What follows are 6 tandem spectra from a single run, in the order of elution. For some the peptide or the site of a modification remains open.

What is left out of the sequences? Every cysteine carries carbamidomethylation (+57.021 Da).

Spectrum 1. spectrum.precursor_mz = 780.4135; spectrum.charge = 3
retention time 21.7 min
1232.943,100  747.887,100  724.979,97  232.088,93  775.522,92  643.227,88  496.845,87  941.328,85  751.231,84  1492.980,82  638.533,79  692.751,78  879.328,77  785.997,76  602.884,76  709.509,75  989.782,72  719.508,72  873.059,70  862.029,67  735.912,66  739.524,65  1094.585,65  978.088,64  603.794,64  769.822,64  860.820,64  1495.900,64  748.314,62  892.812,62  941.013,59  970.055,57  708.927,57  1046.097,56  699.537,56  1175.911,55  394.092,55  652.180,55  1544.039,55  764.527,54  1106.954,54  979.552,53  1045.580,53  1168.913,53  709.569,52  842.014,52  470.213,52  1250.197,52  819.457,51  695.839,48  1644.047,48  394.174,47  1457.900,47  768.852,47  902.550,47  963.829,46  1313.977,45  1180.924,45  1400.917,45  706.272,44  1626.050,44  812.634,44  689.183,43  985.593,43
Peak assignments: nothing assigned
Proposed peptides: unidentified

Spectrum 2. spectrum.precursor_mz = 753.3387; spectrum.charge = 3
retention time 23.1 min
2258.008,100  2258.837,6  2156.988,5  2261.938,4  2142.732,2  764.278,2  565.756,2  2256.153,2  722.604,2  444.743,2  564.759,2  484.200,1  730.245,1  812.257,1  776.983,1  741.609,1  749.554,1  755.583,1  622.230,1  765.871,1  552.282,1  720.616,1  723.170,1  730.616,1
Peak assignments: nothing assigned
Proposed peptides: not identified

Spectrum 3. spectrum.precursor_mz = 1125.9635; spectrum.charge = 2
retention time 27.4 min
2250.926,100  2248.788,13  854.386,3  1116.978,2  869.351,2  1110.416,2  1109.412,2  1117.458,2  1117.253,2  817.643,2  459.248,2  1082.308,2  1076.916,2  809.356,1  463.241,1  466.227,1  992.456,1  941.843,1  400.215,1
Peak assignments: nothing assigned
Proposed peptides: unidentified

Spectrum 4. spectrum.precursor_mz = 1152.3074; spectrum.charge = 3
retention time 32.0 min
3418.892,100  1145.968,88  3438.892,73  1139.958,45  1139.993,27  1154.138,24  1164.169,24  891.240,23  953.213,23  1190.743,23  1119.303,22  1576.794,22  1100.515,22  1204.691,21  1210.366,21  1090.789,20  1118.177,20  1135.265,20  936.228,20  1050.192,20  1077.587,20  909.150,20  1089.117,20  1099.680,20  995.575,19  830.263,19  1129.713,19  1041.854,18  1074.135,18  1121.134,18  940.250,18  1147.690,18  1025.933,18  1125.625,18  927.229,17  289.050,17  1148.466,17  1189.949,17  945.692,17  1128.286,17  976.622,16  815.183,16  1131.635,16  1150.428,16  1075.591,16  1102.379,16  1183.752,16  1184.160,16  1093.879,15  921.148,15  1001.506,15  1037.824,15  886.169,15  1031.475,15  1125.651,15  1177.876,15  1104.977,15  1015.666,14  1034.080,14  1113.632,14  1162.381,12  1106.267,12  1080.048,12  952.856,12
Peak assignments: nothing assigned
Proposed peptides: unknown

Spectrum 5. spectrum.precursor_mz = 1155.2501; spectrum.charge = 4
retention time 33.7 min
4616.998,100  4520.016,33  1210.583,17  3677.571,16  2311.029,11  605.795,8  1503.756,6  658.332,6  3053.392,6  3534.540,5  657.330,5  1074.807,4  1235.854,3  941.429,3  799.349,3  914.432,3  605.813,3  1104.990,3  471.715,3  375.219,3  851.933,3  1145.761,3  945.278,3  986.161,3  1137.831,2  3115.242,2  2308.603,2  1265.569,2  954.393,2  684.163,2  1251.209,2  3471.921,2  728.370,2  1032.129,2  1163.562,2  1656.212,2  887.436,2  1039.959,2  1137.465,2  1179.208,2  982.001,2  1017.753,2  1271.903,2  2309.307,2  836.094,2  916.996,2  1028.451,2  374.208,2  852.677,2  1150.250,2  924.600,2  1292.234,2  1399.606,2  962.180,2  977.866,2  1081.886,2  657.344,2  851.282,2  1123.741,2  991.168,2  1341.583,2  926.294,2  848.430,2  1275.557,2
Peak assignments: nothing assigned
Proposed peptides: unidentified

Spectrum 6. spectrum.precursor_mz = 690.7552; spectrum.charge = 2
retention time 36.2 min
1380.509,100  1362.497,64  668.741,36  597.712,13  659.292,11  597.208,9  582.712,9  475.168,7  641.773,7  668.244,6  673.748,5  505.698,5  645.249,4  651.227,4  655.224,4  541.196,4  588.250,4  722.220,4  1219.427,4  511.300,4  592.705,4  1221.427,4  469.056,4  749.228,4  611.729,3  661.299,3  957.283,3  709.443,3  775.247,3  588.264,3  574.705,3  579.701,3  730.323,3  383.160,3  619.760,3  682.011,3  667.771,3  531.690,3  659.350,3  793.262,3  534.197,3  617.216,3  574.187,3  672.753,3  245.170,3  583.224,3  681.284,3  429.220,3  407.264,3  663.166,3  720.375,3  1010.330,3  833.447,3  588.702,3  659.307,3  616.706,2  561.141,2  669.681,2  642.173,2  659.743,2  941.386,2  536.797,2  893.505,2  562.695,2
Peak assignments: nothing assigned
Proposed peptides: unassigned

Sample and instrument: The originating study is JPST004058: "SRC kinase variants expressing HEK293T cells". Source species: Homo sapiens. HEK293T cells expressing GFP-fused SRC kinase domain variants were compared with GFP-only control cells. Phosphopeptides were enriched and analysed by phosphoproteomics to study the effects of the variants. Sample details: strain: HEK293T; material: cell lysate; extract: TiO2 phosphopeptide enrichment. Cleavage enzyme: trypsin.